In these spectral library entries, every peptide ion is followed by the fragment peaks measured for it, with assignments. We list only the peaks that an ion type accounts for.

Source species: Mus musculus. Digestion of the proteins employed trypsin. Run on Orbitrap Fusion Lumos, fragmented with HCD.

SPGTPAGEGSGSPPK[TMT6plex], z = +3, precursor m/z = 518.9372
141.102 (21) = internal-PA-CO,
145.061 (21) = internal-GS,
155.081 (18) = internal-PG,
157.097 (50) = a2,
169.097 (30) = internal-PA,
185.092 (39) = b2,
187.071 (25) = internal-GE,
224.103 (25) = b3-H2O,
226.118 (26) = internal-PAG,
230.170 (68) = whole tag,
237.168 (139) = y2++,
238.118 (22) = internal-PGT-H2O,
242.113 (33) = b3,
256.129 (30) = internal-PGT,
285.694 (348) = y3++,
315.166 (16) = a4,
325.151 (34) = b4-H2O,
327.166 (24) = internal-GTPA,
343.161 (58) = b4,
355.161 (57) = internal-PAGE,
376.276 (275) = y1,
412.183 (33) = internal-PAGEG,
473.328 (999) = y2,
493.240 (13) = b6-H2O,
499.215 (18) = internal-PAGEGS,
511.251 (25) = b6,
550.262 (19) = b7-H2O,
552.371 (14) = y3-H2O,
568.272 (23) = b7,
570.381 (247) = y3,
597.820 (11) = y11-H2O++,
657.413 (21) = y4,
679.303 (16) = b8-H2O,
696.424 (15) = y5-H2O,
697.313 (19) = b8,
714.434 (15) = y5,
736.324 (21) = b9-H2O,
754.337 (32) = b9,
823.358 (21) = b10-H2O,
840.476 (15) = y7-H2O,
858.486 (10) = y7,
880.378 (35) = b11-H2O,
898.387 (14) = b11,
967.409 (35) = b12-H2O
Certainty: 99%

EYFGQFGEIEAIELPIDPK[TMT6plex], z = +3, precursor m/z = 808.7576
120.081 (58) = Imm-F,
136.076 (16) = Imm-Y,
157.134 (17) = internal-AI-CO,
183.149 (105) = internal-LP-CO,
185.128 (13) = internal-AI,
187.071 (14) = internal-GE,
201.087 (11) = internal-EA,
205.097 (15) = internal-FG,
211.144 (29) = internal-LP,
215.139 (16) = internal-EI-CO,
230.170 (62) = whole tag,
237.168 (11) = y2++,
243.134 (39) = internal-EI,
265.118 (48) = a2,
293.113 (25) = b2,
314.171 (22) = internal-IEA,
326.171 (71) = internal-PID,
333.156 (50) = internal-FGQ,
334.140 (26) = internal-FGE,
376.276 (99) = y1,
399.750 (29) = y5++,
422.171 (28) = b3-H2O,
473.329 (999) = y2,
479.193 (17) = b4-H2O,
496.219 (19) = internal-YFGQ,
570.344 (10) = y3-H2O,
588.356 (111) = y3,
607.251 (26) = b5-H2O,
625.262 (15) = b5,
701.439 (33) = y4,
754.319 (34) = b6-H2O,
772.329 (16) = b6,
798.492 (177) = y5,
811.339 (14) = b7-H2O,
829.352 (11) = b7,
911.576 (11) = y6,
940.383 (20) = b8-H2O,
958.393 (44) = b8,
1071.477 (24) = b9,
1200.518 (12) = b10,
1201.523 (15) = b10 iso1,
1271.555 (16) = b11,
1272.559 (18) = b11 iso1
Certainty: 99%

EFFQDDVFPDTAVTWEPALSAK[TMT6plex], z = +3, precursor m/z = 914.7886
120.081 (349) = Imm-F,
141.102 (109) = internal-PA-CO,
159.092 (312) = Imm-W,
169.097 (178) = internal-PA,
201.123 (38) = internal-VT,
213.087 (90) = internal-PD,
230.170 (270) = whole tag,
244.093 (35) = internal-QD,
249.123 (126) = a2,
254.150 (30) = internal-TAV-H2O,
259.108 (46) = b2-H2O,
260.140 (80) = internal-TW-CO,
272.161 (36) = internal-TAV,
276.134 (110) = internal-FQ,
277.118 (105) = b2,
282.181 (48) = internal-PAL,
288.135 (114) = internal-TW,
296.124 (155) = internal-PDT-H2O,
314.135 (129) = internal-PDT,
316.130 (53) = internal-WE,
330.130 (50) = internal-DDV,
359.120 (69) = internal-QDD,
360.156 (29) = internal-FPD,
376.276 (473) = y1,
385.172 (119) = internal-PDTA,
391.161 (58) = internal-FQD,
406.177 (54) = b3-H2O,
408.264 (42) = y6++,
417.177 (30) = internal-TWE,
423.203 (31) = internal-FFQ,
424.187 (35) = b3,
447.313 (311) = y2,
484.240 (57) = internal-PDTAV,
506.189 (99) = internal-FQDD,
516.334 (30) = y3-H2O,
534.345 (781) = y3,
585.288 (41) = internal-PDTAVT,
629.420 (31) = y4-H2O,
647.429 (417) = y4,
718.466 (157) = y5,
764.289 (59) = b6-H2O,
782.299 (40) = b6,
797.509 (34) = y6-H2O,
815.518 (999) = y6,
863.355 (29) = b7-H2O,
881.367 (66) = b7,
926.548 (66) = y7-H2O,
944.560 (126) = y7,
1028.433 (50) = b8,
1130.637 (43) = y8,
1131.643 (59) = y8 iso1,
1231.684 (36) = y9
Certainty: 99%

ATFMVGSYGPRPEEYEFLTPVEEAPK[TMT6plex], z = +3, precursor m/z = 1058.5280
120.081 (226) = Imm-F,
136.076 (40) = Imm-Y,
155.081 (19) = b2-H2O,
169.133 (162) = internal-PV-CO,
171.113 (18) = internal-TP-CO,
197.128 (73) = internal-PV,
199.108 (27) = internal-TP,
221.128 (19) = internal-TF-CO,
227.103 (19) = internal-PE,
229.118 (20) = internal-VE,
230.170 (167) = whole tag,
237.167 (29) = y2++,
249.123 (39) = internal-TF,
251.121 (42) = internal-FM-CO,
259.092 (26) = internal-EE,
279.116 (31) = internal-FM,
298.176 (18) = internal-TPV,
302.150 (239) = b3-H2O,
320.160 (76) = b3,
326.171 (53) = internal-PVE,
330.130 (30) = internal-EEA,
356.145 (30) = internal-PEE,
358.162 (19) = internal-VEE,
376.276 (185) = y1,
380.164 (25) = internal-TFM,
427.219 (23) = internal-TPVE,
451.200 (40) = b4,
455.213 (67) = internal-PVEE,
473.328 (999) = y2,
526.252 (34) = internal-PVEEA,
526.355 (24) = y3-H2O,
532.258 (20) = b5-H2O,
544.365 (231) = y3,
655.398 (33) = y4-H2O,
673.408 (164) = y4,
784.440 (50) = y5-H2O,
802.451 (202) = y5,
901.520 (74) = y6,
980.563 (18) = y7-H2O,
998.571 (361) = y7,
1099.618 (68) = y8,
1167.560 (29) = b11,
1522.699 (18) = b14,
1523.698 (25) = b14 iso1,
1524.704 (28) = b14 iso2,
1814.811 (23) = b16
Certainty: 99%

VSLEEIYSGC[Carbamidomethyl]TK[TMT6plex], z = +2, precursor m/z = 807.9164
136.076 (85) = Imm-Y,
159.113 (22) = a2,
169.097 (28) = b2-H2O,
173.128 (122) = internal-SL-CO,
187.108 (75) = b2,
201.123 (129) = internal-SL,
215.139 (99) = internal-LE-CO,
230.170 (276) = whole tag,
231.098 (24) = internal-EE-CO,
241.082 (63) = internal-EE-H2O,
243.134 (175) = internal-LE,
249.160 (22) = internal-IY-CO,
259.093 (187) = internal-EE,
277.155 (18) = internal-IY,
282.182 (136) = b3-H2O,
300.192 (29) = b3,
312.156 (47) = internal-SLE-H2O,
330.166 (109) = internal-SLE,
354.166 (55) = internal-LEE-H2O,
372.177 (171) = internal-LEE,
376.276 (264) = y1,
401.240 (23) = a4,
411.224 (43) = b4-H2O,
429.235 (68) = b4,
459.209 (167) = internal-SLEE,
477.324 (216) = y2,
530.283 (17) = a5,
540.267 (36) = b5-H2O,
558.277 (49) = b5,
637.354 (157) = y3,
694.376 (464) = y4,
781.408 (778) = y5,
926.460 (67) = y6-H2O,
944.471 (999) = y6,
1039.544 (18) = y7-H2O,
1057.555 (268) = y7,
1168.588 (36) = y8-H2O,
1186.597 (155) = y8,
1315.641 (62) = y9
Certainty: 99%

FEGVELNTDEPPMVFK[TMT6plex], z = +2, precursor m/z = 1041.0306
120.081 (194) = Imm-F,
157.097 (76) = internal-GV,
187.071 (57) = internal-EG,
201.123 (34) = internal-VE-CO,
215.139 (38) = internal-EL-CO,
216.098 (57) = internal-NT,
225.123 (54) = internal-EL-H2O,
228.134 (35) = internal-LN,
229.100 (56) = internal-PM,
229.118 (68) = internal-VE,
230.170 (242) = whole tag,
243.134 (41) = internal-EL,
249.123 (177) = a2,
259.107 (31) = b2-H2O,
268.129 (42) = internal-EGV-H2O,
277.118 (346) = b2,
286.140 (113) = internal-EGV,
306.145 (34) = a3,
326.153 (81) = internal-PPM,
328.168 (29) = internal-PMV,
334.140 (338) = b3,
339.166 (49) = internal-ELN-H2O,
357.177 (45) = internal-ELN,
376.276 (421) = y1,
405.213 (116) = a4,
415.183 (31) = internal-EGVE,
425.222 (108) = internal-PPMV,
433.208 (50) = b4,
523.344 (596) = y2,
562.250 (45) = b5,
572.290 (54) = internal-PPMVF,
622.413 (283) = y3,
753.453 (126) = y4,
850.506 (429) = y5,
947.558 (999) = y6,
1058.590 (127) = y7-H2O,
1076.600 (129) = y7,
1077.604 (141) = y7 iso1,
1191.627 (64) = y8,
1192.631 (83) = y8 iso1,
1292.676 (59) = y9,
1406.718 (46) = y10
Certainty: 99%